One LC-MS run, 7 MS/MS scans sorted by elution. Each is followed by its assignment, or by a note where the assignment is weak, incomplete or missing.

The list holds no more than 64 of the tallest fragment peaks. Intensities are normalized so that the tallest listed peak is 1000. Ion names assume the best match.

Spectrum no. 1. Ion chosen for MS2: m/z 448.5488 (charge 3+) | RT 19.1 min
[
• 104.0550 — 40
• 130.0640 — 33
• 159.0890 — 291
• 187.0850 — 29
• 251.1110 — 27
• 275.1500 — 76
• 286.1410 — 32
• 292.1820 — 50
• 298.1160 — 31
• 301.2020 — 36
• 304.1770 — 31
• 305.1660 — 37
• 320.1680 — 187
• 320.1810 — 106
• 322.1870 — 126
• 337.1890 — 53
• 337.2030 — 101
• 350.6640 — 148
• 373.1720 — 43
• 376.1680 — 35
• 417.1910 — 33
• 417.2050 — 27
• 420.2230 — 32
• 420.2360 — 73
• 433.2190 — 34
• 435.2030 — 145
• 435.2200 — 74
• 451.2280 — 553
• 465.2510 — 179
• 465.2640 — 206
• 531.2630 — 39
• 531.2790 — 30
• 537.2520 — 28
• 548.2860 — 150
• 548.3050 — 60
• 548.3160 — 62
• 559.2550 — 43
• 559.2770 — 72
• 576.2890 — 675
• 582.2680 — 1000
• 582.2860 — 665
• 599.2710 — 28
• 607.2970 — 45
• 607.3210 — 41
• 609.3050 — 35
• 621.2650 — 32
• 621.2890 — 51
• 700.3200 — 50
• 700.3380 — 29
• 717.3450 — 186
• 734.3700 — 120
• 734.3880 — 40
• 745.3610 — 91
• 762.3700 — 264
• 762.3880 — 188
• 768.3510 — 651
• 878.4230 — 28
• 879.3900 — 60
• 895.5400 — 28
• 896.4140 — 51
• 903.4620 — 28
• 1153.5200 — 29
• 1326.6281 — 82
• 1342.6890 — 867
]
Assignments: M immonium at 104.0550, W immonium at 159.0890, a2 at 292.1820, y2-H2O at 304.1770, y2-NH3 at 305.1660, b2 at 320.1680, y2 at 322.1870, b5-NH3^2 at 373.1720, y5-NH3^2 at 376.1680, int MER at 417.1910, a3 at 420.2360, y3-H2O at 433.2190, y3 at 451.2280, a4 at 548.2860, b4-NH3 at 559.2550, b4 at 576.2890, y4 at 582.2680, a5 at 734.3700, b5 at 762.3700, y5 at 768.3510, y6-NH3 at 879.3900, y6 at 896.4140
Putative peptide: RYQQWMERF, 0.98
Monoisotopic mass: 1342.6241 Da
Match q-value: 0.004
Taxon: Homo sapiens
Observed mass: 1342.625 Da
Order taken from the database: R1-Y2, R8-F9

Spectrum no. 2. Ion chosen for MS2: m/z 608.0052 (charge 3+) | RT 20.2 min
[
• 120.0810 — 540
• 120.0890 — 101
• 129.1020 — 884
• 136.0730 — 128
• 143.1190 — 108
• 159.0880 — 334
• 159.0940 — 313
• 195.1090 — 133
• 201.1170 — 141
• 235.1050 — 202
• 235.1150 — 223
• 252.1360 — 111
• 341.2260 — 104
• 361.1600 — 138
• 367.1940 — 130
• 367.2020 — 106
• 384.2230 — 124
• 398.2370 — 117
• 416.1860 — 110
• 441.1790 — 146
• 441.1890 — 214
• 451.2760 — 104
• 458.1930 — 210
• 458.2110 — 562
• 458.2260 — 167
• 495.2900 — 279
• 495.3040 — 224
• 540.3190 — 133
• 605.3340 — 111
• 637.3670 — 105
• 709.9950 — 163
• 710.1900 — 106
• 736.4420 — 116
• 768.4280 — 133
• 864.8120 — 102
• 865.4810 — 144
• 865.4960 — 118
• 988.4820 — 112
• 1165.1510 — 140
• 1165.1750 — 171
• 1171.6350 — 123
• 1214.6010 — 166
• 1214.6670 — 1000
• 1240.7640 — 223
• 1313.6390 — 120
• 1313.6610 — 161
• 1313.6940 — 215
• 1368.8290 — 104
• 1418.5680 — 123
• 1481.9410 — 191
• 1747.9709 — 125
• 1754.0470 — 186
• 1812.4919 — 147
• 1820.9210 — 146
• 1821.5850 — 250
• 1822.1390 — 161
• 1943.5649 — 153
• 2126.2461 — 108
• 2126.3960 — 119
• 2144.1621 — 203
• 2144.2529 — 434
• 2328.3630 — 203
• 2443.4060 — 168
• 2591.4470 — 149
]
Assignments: none made
Putative peptide: unidentified
Observed mass: 1820.994 Da

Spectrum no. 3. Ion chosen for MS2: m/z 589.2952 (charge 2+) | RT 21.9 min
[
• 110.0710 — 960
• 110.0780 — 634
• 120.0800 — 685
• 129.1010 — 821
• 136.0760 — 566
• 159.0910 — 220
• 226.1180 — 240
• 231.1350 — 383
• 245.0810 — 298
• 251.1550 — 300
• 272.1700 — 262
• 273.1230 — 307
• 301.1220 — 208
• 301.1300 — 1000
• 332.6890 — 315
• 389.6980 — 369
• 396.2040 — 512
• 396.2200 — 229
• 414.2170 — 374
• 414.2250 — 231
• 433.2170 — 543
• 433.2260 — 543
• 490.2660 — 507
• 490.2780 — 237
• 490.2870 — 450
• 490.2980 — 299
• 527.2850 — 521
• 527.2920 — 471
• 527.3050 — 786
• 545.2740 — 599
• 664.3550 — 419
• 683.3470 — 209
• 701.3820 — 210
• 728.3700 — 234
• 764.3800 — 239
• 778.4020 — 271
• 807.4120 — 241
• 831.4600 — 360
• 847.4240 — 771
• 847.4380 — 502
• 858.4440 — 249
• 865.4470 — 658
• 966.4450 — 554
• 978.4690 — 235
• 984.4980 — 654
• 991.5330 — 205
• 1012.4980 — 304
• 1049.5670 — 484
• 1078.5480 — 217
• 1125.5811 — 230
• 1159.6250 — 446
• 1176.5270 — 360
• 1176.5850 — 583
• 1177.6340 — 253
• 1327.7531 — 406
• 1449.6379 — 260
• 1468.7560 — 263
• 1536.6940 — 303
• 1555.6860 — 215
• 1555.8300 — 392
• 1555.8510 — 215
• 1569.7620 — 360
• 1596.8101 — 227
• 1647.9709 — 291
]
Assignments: H immonium at 110.0710, F immonium at 120.0800, Y immonium at 136.0760, b2 at 301.1300, b5^2 at 332.6890, b6^2 at 389.6980, b3-H2O at 396.2040, b3 at 414.2170, b7^2 at 433.2170, b4 at 527.2920, int YILH at 527.3050, b5 at 664.3550, y6 at 764.3800, b6 at 778.4020, b7-H2O at 847.4240, b7 at 865.4470, a8 at 984.4980, b8 at 1012.4980
Putative peptide: HYILHNSFF, 0.95
Monoisotopic mass: 1176.5716 Da
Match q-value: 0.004
Taxon: Homo sapiens
Observed mass: 1176.576 Da
Order taken from the database: H1-Y2

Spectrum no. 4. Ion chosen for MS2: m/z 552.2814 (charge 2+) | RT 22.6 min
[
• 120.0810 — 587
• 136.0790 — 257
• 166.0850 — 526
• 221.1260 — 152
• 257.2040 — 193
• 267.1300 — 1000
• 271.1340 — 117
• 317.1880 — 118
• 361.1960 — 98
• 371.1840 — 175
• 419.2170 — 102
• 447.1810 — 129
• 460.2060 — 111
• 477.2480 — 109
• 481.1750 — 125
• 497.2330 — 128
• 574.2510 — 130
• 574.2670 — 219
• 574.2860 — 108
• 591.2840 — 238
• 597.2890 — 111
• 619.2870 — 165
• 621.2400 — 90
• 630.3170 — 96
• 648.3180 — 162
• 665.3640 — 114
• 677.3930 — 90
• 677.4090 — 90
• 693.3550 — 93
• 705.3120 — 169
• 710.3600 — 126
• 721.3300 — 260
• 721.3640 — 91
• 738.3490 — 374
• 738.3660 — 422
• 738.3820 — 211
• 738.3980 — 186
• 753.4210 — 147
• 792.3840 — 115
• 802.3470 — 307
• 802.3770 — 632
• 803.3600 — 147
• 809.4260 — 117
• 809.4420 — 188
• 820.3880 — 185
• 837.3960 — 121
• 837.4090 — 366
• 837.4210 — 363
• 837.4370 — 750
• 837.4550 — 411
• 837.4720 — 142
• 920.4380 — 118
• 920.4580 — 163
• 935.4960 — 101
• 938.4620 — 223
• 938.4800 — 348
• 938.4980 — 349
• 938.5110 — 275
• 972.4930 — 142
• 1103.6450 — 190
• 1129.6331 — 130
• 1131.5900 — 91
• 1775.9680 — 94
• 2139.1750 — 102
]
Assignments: F immonium at 120.0810, y1 at 166.0850, y2 at 267.1300, b7^2 at 419.2170, b4-NH3 at 460.2060, b4 at 477.2480, b5-NH3 at 574.2670, b5 at 591.2840, a6 at 710.3600, b6-NH3 at 721.3300, b6 at 738.3490, a7 at 809.4260, b7-NH3 at 820.3880, b7 at 837.4210, b8-H2O at 920.4580, b8 at 938.4800
Putative peptide: KYNANFVTF, 0.95
Monoisotopic mass: 1102.5447 Da
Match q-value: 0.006
Taxon: Homo sapiens
Observed mass: 1102.548 Da
Order taken from the database: K1-A4

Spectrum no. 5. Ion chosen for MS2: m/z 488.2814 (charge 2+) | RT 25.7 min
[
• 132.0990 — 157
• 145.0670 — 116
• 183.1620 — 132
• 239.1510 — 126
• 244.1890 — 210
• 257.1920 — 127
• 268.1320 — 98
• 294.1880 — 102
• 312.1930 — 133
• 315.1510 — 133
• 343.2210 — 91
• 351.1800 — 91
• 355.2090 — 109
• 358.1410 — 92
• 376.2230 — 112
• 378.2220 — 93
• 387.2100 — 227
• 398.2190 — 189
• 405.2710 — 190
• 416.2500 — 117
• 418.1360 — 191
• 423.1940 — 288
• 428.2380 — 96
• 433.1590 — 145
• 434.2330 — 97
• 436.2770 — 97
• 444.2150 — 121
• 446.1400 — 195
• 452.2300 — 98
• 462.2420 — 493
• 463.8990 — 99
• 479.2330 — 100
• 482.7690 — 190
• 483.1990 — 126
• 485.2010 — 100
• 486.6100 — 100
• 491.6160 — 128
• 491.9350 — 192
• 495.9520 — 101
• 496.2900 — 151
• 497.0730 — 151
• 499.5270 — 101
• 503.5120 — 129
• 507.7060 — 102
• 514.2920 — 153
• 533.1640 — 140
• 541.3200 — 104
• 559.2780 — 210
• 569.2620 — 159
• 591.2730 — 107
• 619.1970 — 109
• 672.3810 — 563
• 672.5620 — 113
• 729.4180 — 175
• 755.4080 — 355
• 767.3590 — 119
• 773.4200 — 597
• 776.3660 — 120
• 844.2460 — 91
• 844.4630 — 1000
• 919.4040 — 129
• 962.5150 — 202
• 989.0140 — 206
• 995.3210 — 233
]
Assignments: none made
Putative peptide: none found
Observed mass: 974.548 Da

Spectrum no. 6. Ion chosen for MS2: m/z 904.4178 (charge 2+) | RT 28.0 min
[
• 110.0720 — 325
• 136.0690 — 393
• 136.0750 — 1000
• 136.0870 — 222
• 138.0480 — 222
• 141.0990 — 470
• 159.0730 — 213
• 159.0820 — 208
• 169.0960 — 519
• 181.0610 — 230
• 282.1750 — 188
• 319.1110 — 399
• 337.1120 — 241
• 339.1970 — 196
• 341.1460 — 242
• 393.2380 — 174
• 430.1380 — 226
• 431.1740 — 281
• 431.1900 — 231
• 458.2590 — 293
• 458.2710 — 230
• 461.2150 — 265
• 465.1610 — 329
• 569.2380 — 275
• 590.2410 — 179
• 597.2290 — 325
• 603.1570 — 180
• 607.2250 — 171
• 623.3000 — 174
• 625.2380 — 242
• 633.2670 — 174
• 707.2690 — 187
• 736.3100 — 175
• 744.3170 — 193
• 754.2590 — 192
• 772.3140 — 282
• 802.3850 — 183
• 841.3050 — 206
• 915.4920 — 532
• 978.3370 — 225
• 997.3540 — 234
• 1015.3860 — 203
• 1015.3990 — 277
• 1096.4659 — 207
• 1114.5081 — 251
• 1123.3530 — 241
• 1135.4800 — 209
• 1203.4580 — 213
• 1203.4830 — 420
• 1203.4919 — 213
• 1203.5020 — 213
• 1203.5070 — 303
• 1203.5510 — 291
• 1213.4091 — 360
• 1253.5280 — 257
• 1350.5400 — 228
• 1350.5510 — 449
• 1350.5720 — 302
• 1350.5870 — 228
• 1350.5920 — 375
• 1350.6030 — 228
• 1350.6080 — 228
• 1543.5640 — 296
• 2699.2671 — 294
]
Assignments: none made
Putative peptide: no peptide assigned
Observed mass: 1806.821 Da

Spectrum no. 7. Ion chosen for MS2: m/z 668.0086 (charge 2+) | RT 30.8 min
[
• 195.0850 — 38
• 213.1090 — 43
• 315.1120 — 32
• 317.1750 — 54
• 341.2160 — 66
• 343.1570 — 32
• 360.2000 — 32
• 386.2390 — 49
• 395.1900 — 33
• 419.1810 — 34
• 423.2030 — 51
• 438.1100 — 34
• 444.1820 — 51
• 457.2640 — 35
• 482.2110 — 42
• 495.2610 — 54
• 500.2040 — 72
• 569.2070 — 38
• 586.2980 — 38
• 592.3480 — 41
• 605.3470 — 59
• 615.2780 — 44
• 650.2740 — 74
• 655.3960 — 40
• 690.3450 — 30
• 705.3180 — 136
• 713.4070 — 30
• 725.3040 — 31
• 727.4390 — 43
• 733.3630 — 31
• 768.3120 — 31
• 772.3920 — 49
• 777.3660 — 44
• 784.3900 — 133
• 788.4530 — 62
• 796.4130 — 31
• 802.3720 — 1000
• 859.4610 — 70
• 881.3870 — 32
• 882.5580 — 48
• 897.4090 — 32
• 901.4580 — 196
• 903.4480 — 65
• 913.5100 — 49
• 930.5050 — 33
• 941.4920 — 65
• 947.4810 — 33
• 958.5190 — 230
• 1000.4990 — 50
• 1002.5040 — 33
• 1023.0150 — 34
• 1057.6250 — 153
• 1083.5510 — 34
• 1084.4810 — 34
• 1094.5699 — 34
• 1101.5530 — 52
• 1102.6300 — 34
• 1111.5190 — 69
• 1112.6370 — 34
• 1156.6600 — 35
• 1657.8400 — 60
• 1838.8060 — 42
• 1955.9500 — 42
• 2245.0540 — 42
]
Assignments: none made
Putative peptide: unassigned
Observed mass: 1334.003 Da

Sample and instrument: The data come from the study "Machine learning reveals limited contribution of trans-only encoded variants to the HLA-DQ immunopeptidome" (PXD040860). Biological source: Homo sapiens. Sample conditions: run type: fraction series; strain: IHW09075; material: HLA-homozygous B lymphoblastoid cells; medium: RPMI with 15% fetal bovine serum and sodium pyruvate; extract: HLA-DQ-bound peptides (SPVL3 antibody affinity eluate); fraction: RP-HPLC fraction 22. The peptides went into the measurement without being digested by a protease. Instrument = TripleTOF 5600.